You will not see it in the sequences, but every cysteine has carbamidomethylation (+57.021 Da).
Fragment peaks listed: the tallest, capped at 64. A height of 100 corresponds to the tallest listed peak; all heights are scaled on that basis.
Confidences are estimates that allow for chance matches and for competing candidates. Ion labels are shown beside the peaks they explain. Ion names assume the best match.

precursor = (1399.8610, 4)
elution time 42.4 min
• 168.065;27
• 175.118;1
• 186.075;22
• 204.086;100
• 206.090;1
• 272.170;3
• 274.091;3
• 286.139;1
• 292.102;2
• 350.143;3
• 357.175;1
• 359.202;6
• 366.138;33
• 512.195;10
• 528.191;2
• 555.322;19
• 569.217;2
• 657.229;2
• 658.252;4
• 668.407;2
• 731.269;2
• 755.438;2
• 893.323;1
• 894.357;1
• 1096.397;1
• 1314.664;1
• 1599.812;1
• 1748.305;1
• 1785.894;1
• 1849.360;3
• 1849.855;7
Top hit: unidentified
Observed mass: 5595.415 Da

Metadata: Protein cleavage by trypsin. Precursor fragmentation: HCD.